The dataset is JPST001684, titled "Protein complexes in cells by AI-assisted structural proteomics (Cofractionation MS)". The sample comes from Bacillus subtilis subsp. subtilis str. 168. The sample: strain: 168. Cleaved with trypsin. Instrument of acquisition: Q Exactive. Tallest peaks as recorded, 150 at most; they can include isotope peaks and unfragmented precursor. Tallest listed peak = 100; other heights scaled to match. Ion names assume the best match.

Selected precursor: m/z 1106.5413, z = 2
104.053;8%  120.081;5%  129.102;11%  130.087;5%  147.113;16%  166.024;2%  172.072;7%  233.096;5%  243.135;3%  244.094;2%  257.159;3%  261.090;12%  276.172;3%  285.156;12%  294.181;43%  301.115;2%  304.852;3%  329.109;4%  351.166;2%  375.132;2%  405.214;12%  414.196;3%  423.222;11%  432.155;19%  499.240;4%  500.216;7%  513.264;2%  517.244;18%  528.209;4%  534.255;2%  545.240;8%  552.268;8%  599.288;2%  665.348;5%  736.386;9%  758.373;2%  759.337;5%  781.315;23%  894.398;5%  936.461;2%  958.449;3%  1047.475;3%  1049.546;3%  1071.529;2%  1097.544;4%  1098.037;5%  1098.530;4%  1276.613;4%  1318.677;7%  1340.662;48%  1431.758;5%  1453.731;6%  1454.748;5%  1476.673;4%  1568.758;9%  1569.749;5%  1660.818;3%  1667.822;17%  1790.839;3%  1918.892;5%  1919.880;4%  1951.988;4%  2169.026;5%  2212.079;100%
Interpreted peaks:
prec	2212.079
y2	294.181
b7	781.315
b4	432.155
a5	517.244
y15	1667.822
y1	147.113
int(NGI)	285.156
y3-H2O	405.214
b2	261.090
y1-H2O	129.102
y3	423.222
y14	1568.758
y6	736.386
imm. M	104.053
y4	552.268
b5	545.240
y12	1318.677
int(NG)	172.072
b8	894.398
y1-NH3	130.087
y13	1431.758
y5	665.348
a2	233.096
y14 iso1	1569.749
prec-H2O++ iso1	1098.037
b18	1918.892
imm. F	120.081
b14	1476.673
b5-NH3	528.209
b12	1276.613
y18	1951.988
b18 iso1	1919.880
prec-H2O++ iso2	1098.530
prec-H2O++	1097.544
b16	1660.818
y2-H2O	276.172
int(LE)	243.135
y9	1049.546
int(ENGI)	414.196
y4-H2O	534.255
y8	936.461
int(ENG)	301.115
b3	375.132
int(EN)	244.094
Ranked matches:
1. MENGIVDLPATLAEALEEFK with a sodium ion in place of a proton (+21.982 Da) (unlocalised) [90%]
Organism: Bacillus subtilis | Precursor neutral mass: 2211.068 Da